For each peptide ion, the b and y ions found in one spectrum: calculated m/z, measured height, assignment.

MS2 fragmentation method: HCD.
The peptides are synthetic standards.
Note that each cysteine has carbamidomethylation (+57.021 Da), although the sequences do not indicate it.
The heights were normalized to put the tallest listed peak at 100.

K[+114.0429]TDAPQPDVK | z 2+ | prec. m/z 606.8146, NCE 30
147.1128;40 [y1]
246.1812;32 [y2]
344.1928;14 [b2]
361.2082;6 [y3]
458.2609;100 [y4]
530.2569;39 [b4]
683.3723;60 [y6]
754.4094;26 [y7]
755.3682;51 [b6]
869.4363;60 [y8]
967.4479;14 [b8]
970.4840;26 [y9]
1066.5164;13 [b9]

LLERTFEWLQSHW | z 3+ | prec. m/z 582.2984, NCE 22
205.0972;5 [y1]
227.1754;39 [b2]
279.1270;10 [y4 2+]
335.6690;27 [y5 2+]
342.1561;12 [y2]
356.2180;2 [b3]
380.7213;6 [b6 2+]
428.7086;37 [y6 2+]
429.1881;33 [y3]
445.2425;34 [b7 2+]
493.2299;3 [y7 2+]
512.3191;2 [b4]
538.2822;53 [b8 2+]
557.2466;86 [y4]
594.8242;24 [b9 2+]
613.3668;3 [b5]
658.8535;4 [b10 2+]
670.3307;47 [y5]
695.3386;6 [y10 2+]
759.8599;100 [y11 2+]
770.8990;3 [b12 2+]
816.4019;32 [y12 2+]
856.4100;21 [y6]
889.4778;36 [b7]
985.4526;5 [y7]
1075.5571;23 [b8]
1188.6411;3 [b9]

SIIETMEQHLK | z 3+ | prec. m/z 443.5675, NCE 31
147.1128;21 [y1]
201.1234;54 [b2]
260.1969;15 [y2]
314.2074;3 [b3]
327.6821;4 [y5 2+]
393.2024;8 [y6 2+]
397.2558;33 [y3]
443.7262;24 [y7 2+]
508.2475;11 [y8 2+]
525.3143;17 [y4]
564.7896;9 [y9 2+]
654.3569;44 [y5]
785.3975;41 [y6]
886.4451;100 [y7]
1015.4877;39 [y8]

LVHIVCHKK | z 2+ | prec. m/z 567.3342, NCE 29
147.1128;4 [y1]
213.1598;2 [b2]
275.2078;4 [y2]
350.2187;23 [b3]
461.2580;100 [y7 2+]
463.3027;7 [b4]
494.2815;8 [b8 2+]
510.7922;14 [y8 2+]
572.2973;4 [y4]
671.3657;20 [y5]
784.4498;22 [y6]
921.5087;14 [y7]
987.5557;3 [b8]

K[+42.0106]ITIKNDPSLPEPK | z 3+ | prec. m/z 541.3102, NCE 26
147.1128;2 [y1]
235.6341;3 [y4 2+]
244.1656;31 [y2]
284.1969;20 [b2]
370.7369;2 [b6 2+]
384.2185;31 [y7 2+]
385.2445;7 [b3]
428.2504;35 [b7 2+]
441.7320;2 [y8 2+]
470.2609;36 [y4]
476.7767;4 [b8 2+]
498.3286;2 [b4]
520.2928;11 [b9 2+]
562.8010;18 [y10 2+]
576.8348;6 [b10 2+]
583.3450;7 [y5]
619.3430;8 [y11 2+]
626.4236;2 [b5]
669.8668;100 [y12 2+]
670.3770;34 [y6]
689.8824;4 [b12 2+]
726.4089;18 [y13 2+]
740.4665;2 [b6]
767.4298;45 [y7]
855.4935;18 [b7]
882.4567;4 [y8]
996.4996;6 [y9]
1039.5782;5 [b9]
1124.5946;2 [y10]
1152.6624;5 [b10]

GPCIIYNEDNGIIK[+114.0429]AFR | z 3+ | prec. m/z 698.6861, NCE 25
155.0815;10 [b2]
175.1190;20 [y1]
315.1122;57 [b3]
322.1874;15 [y2]
374.7269;22 [y5 2+]
393.2245;27 [y3]
428.1962;52 [b4]
459.7796;10 [y7 2+]
516.8011;8 [y8 2+]
541.2803;40 [b5]
574.3146;8 [y9 2+]
635.3624;47 [y4]
638.8359;8 [y10 2+]
695.8573;25 [y11 2+]
704.3436;18 [b6]
748.4464;100 [y5]
777.3890;81 [y12 2+]
833.9310;78 [y13 2+]
861.5305;9 [y6]
890.4730;39 [y14 2+]
918.5519;20 [y7]
970.4883;34 [y15 2+]
1032.5948;12 [y8]
1147.6218;16 [y9]
1233.5205;15 [b11]

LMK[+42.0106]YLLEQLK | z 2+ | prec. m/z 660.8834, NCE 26
147.1128;10 [y1]
245.1318;21 [b2]
260.1969;7 [y2]
388.2554;11 [y3]
415.2374;71 [b3]
517.2980;26 [y4]
538.8212;77 [y8 2+]
578.3007;15 [b4]
604.3414;45 [y9 2+]
630.3821;37 [y5]
691.3848;12 [b5]
743.4662;49 [y6]
804.4688;7 [b6]
906.5295;100 [y7]
933.5114;3 [b7]
1061.5699;4 [b8]
1076.6350;70 [y8]
1174.6541;3 [b9]
1207.6755;6 [y9]

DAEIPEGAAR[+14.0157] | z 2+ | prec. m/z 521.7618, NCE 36
187.0713;47 [b2]
189.1346;9 [y1]
307.6665;15 [y6 2+]
316.1139;42 [b3]
388.2303;13 [y4]
517.2729;7 [y5]
614.3256;100 [y6]
727.4097;8 [y7]
856.4523;2 [y8]

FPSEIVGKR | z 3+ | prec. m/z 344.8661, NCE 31
175.1190;39 [y1]
180.6213;3 [y3 2+]
230.1555;5 [y4 2+]
245.1284;5 [b2]
286.6976;7 [y5 2+]
360.2354;82 [y3]
394.7349;14 [y7 2+]
443.2613;13 [y8 2+]
459.3038;70 [y4]
461.2031;4 [b4]
572.3879;56 [y5]
701.4304;32 [y6]
788.4625;100 [y7]

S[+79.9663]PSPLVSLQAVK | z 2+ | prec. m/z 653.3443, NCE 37
147.1128;46 [y1]
246.1812;22 [y2]
265.0584;100 [b2]
317.2183;30 [y3]
352.0904;20 [b3]
445.2769;26 [y4]
477.8028;18 [y9 2+]
558.3610;18 [y5]
645.3930;82 [y6]
744.4614;97 [y7]
857.5455;40 [y8]
954.5983;88 [y9]
1041.6302;9 [y10]

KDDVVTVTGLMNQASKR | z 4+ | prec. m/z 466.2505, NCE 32
175.1190;27 [y1]
244.1292;17 [b2]
303.2139;4 [y2]
352.1959;13 [y6 2+]
359.1561;12 [b3]
390.2459;18 [y3]
417.7162;44 [y7 2+]
429.7320;4 [b8 2+]
458.2245;41 [b4]
461.2831;26 [y4]
474.2582;26 [y8 2+]
502.7689;65 [y9 2+]
553.2928;95 [y10 2+]
557.2930;30 [b5]
589.3416;21 [y5]
602.8270;12 [y11 2+]
653.3508;8 [y12 2+]
658.3406;37 [b6]
703.3846;100 [y6]
757.4091;11 [b7]
834.4250;43 [y7]
947.5091;6 [y8]
1004.5306;10 [y9]
1105.5782;6 [y10]